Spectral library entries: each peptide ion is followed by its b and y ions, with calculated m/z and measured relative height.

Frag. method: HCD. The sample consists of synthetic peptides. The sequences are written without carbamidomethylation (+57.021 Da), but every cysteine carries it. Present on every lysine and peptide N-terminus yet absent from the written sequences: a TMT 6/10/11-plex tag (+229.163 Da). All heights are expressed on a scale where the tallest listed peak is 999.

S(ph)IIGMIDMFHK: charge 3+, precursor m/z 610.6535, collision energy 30
257.1710 989 y2²⁺
330.7052 380 y3²⁺
376.2757 709 y1
396.2254 480 y4²⁺
397.1686 90 b1
453.7389 210 y5²⁺
510.2809 70 y6²⁺
513.3347 999 y2
575.8011 50 y7²⁺
604.3119 250 y8²⁺
623.3367 230 b3
660.4031 340 y3
660.8539 60 y9²⁺
680.3582 180 b4
717.3959 80 y10²⁺
727.8423 120 b10²⁺
791.4435 60 y4
811.3986 270 b5
906.4705 100 y5
924.4827 60 b6
1039.5096 410 b7
1170.5502 190 b8
1317.6185 90 b9

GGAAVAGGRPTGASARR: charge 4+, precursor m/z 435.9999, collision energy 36
175.1190 380 y1
201.6322 20 y3²⁺
245.1482 10 y4²⁺
287.1917 270 b1
344.2131 70 b2
359.7014 10 y7²⁺
362.5356 10 y11³⁺
386.2146 110 y12³⁺
402.2572 20 y3
408.2278 130 y8²⁺
415.2502 490 b3
419.2375 60 y13³⁺
442.9165 20 y14³⁺
463.7721 40 b9²⁺
486.2874 999 b4
489.2892 20 y4
512.2985 10 b10²⁺
514.7891 20 y10²⁺
522.9603 30 b16³⁺
543.2997 180 y11²⁺
578.8183 380 y12²⁺
585.3558 200 b5
591.3331 20 b12²⁺
617.3478 20 y6
626.8516 10 b13²⁺
628.3525 120 y13²⁺
656.3929 40 b6
663.8711 50 y14²⁺
670.3676 20 b14²⁺
699.3896 10 y15²⁺
713.4144 10 b7
718.3954 10 y7
727.9004 30 y16²⁺
815.4482 40 y8

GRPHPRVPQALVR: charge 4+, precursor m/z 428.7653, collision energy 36
175.1190 999 y1
222.1500 207 b2²⁺
274.1874 134 y2
310.8576 244 b6³⁺
339.2059 158 b4²⁺
342.2136 49 y6²⁺
376.2314 61 b8³⁺
387.2714 171 y3
387.7322 37 b5²⁺
418.9175 110 b9³⁺
442.5966 256 b10³⁺
458.3085 292 y4
480.2913 73 b11³⁺
518.3247 731 y9²⁺
563.8434 49 b8²⁺
586.3671 183 y5
586.8542 73 y10²⁺
635.3806 183 y11²⁺
663.3912 97 b10²⁺
683.4199 329 y6
782.4883 61 y7

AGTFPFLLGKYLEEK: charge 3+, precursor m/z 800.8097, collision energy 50
120.0811 420 immonium F
301.2073 450 b1
358.2288 609 b2
376.2757 290 y1
459.2765 999 b3
505.3183 170 y2
606.3448 829 b4
634.3609 120 y3
703.3976 80 b5
747.4450 100 y4
850.4661 240 b6
910.5083 70 y5
963.5501 100 b7
1076.6342 30 b8
1133.6556 20 b9

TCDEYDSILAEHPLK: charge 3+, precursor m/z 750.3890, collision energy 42
293.7099 50 y3²⁺
331.2179 60 b1
362.2394 30 y4²⁺
376.2757 649 y1
489.3598 280 y2
491.2485 60 b2
586.4125 999 y3
606.2755 300 b3
723.4715 40 y4
735.3181 380 b4
852.5141 10 y5
898.3814 100 b5
923.5512 30 y6
1013.4083 320 b6
1036.6353 10 y7
1100.4404 280 b7
1213.5244 80 b8
1326.6085 40 b9
1397.6456 20 b10